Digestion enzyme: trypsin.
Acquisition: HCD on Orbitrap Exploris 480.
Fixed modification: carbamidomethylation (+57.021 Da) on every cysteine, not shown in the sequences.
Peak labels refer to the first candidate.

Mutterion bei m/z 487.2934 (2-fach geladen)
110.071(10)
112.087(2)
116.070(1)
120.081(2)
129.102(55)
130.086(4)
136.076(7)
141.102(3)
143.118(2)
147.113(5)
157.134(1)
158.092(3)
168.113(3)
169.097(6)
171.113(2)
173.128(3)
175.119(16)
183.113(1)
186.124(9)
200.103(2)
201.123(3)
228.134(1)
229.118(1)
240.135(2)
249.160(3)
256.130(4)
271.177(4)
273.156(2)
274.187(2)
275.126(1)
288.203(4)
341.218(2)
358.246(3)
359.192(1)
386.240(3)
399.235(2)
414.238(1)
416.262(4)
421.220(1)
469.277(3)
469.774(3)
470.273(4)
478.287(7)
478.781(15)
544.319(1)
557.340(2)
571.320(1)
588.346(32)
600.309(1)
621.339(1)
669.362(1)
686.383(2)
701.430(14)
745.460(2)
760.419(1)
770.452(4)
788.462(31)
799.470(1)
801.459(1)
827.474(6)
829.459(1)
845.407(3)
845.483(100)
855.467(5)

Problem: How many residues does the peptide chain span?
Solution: Its length is 9 residues.

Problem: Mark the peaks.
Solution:
112.087	imm. R-NH3
158.092	y(1)-NH3+
168.113	b(2)-H2O+
169.097	b(2)-NH3+
173.128	internal SL-CO
175.119	y(1)+
183.113	internal SL-H2O
186.124	b(2)+
200.103	internal AQ
201.123	internal SL
256.130	b(3)-NH3+
271.177	y(2)-NH3+
273.156	b(3)+
288.203	y(2)+
358.246	a(4)+
359.192	internal GSLT
386.240	b(4)+
399.235	y(3)-NH3+
414.238	y(8)-H2O++
416.262	y(3)+
469.277	b(5)-H2O+
470.273	y(4)-NH3+
478.287	precursor-H2O++
478.781	precursor-NH3++
571.320	y(5)-NH3+
588.346	y(5)+
669.362	b(7)-NH3+
686.383	b(7)+
701.430	y(6)+
770.452	y(7)-H2O+
788.462	y(7)+
799.470	b(8)+
827.474	y(8)-H2O+
845.483	y(8)+

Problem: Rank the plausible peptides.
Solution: KGSLTAQLR
Estimated confidence: 99%

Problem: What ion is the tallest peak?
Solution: m/z 845.483 represents y(8)+, namely the last 8 residues (GSLTAQLR), charge 1+.

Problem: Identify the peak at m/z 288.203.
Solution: The ion y(2)+ gives the peak at m/z 288.203; it corresponds to the last 2 residues (LR), charge 1+.

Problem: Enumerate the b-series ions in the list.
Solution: b2, b3, b4, b7 and b8.